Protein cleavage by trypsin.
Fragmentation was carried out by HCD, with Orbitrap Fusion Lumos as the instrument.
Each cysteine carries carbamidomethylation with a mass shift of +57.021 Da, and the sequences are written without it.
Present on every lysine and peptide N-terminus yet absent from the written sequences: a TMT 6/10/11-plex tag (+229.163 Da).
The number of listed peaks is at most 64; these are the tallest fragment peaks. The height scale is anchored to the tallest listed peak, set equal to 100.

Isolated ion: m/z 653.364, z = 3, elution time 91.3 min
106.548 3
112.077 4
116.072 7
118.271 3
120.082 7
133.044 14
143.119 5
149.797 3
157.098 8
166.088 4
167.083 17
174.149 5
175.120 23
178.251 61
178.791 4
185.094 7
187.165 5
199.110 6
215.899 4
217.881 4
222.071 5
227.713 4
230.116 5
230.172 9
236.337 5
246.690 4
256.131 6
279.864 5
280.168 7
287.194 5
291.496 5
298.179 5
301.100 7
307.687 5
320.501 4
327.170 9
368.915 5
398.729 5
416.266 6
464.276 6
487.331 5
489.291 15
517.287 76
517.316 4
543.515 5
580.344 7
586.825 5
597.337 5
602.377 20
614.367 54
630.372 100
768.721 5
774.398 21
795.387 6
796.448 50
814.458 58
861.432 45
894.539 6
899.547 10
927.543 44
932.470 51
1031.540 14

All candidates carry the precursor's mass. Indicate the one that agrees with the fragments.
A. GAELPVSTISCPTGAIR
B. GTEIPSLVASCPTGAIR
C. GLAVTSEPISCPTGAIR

Answer: B
The b and y ion matches total 8 for A, 14 for B and 8 for C.

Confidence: confident
Fragment annotation:
m/z 133.044: Imm-C(cam)
m/z 157.098: int PS-CO
m/z 167.083: int PS-H2O
m/z 175.120: y1+
m/z 185.094: int PS
m/z 199.110: int PT
m/z 230.116: int TGA
m/z 230.172: cleaved tag
m/z 256.131: int PTG
m/z 280.168: int IPS-H2O
m/z 287.194: b1+
m/z 298.179: int IPS
m/z 307.687: y6++
m/z 327.170: int PTGA
m/z 416.266: y4+
m/z 489.291: a3+
m/z 517.287: b3+
m/z 517.316: y5+
m/z 597.337: y6-NH3+
m/z 602.377: a4+
m/z 614.367: y6+
m/z 630.372: b4+
m/z 774.398: y7+
m/z 796.448: b6-H2O+
m/z 814.458: b6+
m/z 861.432: y8+
m/z 899.547: a7+
m/z 927.543: b7+
m/z 932.470: y9+
m/z 1031.540: y10+